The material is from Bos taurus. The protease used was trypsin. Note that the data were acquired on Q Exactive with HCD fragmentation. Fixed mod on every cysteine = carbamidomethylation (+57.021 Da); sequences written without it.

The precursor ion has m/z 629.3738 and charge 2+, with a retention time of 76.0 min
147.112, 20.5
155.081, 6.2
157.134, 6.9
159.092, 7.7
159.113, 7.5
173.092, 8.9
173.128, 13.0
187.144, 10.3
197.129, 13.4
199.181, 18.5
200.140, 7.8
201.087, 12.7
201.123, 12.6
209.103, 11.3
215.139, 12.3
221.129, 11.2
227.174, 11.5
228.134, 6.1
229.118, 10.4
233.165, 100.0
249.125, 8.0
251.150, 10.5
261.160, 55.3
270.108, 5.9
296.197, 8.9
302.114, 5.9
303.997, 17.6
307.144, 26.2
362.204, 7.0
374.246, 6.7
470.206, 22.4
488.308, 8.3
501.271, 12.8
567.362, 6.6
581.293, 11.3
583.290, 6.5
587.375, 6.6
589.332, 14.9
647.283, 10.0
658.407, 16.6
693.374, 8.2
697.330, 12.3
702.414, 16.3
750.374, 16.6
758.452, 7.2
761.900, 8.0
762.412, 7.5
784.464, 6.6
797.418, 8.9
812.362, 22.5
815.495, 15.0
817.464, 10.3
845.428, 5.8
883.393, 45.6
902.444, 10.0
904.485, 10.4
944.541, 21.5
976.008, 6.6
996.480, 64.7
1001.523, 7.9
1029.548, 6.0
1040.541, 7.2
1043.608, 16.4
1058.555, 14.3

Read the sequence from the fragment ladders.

The uncharged mass of the precursor at m/z 629.3738 (2+) is 1256.733 Da.

The y-ion series, read from the C-terminus, with a start of 19.018 (water plus a proton):
y1 147.112: +128.094 = K
y2 261.160: +114.048 = N
y3 362.204: +101.044 = T
y5 589.332: +227.128 = a gap that fits A + R, or L/I + N, or Q + V (order open)
y6 702.414: +113.082 = L/I
y7 815.495: +113.081 = L/I
y8 944.541: +129.046 = E
y9 1043.608: +99.067 = V
MH+ exceeds the last y ion by 214.13, corresponding to a gap that fits L/I + T (order open)

Sequence with mass gaps: <214.13>VELL<227.128>TNK. I and L are not distinguished.

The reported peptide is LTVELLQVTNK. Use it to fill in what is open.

214.13 Da is LT, whose residues add up to 214.132.
227.128 Da is QV, whose residues add up to 227.127.
The peptide's calculated mass is 1256.734 Da.

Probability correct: 99%
What each peak is: y1 (147.112), a2 (187.144), b2-H2O (197.129), b2 (215.139), y2 (261.160), b3-H2O (296.197), y3 (362.204), y5 (589.332), y6 (702.414), y7 (815.495), y8 (944.541), y9 (1043.608)
Likely co-fragmented peptide: FLLADNLYCK, 2+, precursor 628.82. Ions: y2 (307.144), b3 (374.246), y3 (470.206), y4 (583.290), y5 (697.330), y6 (812.362), y7 (883.393), y8 (996.480)